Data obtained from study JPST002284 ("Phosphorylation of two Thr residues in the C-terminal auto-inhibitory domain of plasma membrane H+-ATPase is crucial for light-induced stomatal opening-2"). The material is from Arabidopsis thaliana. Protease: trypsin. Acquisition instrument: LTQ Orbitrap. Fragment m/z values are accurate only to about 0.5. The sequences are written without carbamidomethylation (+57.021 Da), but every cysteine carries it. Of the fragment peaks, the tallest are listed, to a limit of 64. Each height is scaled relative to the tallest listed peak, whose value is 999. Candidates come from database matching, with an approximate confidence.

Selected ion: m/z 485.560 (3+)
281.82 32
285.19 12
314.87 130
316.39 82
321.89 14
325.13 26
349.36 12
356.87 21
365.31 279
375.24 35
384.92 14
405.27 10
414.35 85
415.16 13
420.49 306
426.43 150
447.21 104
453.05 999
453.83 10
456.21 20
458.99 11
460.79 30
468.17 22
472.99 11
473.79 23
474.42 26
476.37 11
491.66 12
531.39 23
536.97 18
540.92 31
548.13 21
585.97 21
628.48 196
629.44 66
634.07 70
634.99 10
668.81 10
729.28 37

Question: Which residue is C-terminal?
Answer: Arginine [R].

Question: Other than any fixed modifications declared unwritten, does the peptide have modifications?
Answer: Yes, the peptide bears phosphorylation on S4 and phosphorylation on S6.

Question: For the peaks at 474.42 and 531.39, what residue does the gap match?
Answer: The match is glycine (G): gap 56.97, residue mass 57.02.

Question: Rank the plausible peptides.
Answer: KRHS(ph)AS(ph)PGVSIR
Confidence: 0.99
Also possible: none in contention

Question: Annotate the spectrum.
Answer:
281.82 → b5-H3PO4++
314.87 → y6++
365.31 → b6-H3PO4++
375.24 → y3
414.35 → b6++
453.05 → parent-H3PO4+++
474.42 → y4
531.39 → y5
540.92 → b9++
585.97 → y10++
628.48 → y6
629.44 → y6 iso1
729.28 → b6-H3PO4

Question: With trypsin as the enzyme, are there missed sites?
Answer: 2 left uncut: after K1 and R2.

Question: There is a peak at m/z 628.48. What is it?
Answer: m/z 628.48 is y6: the last 6 residues (PGVSIR), charge 1+.

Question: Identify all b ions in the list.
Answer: b6 and b9.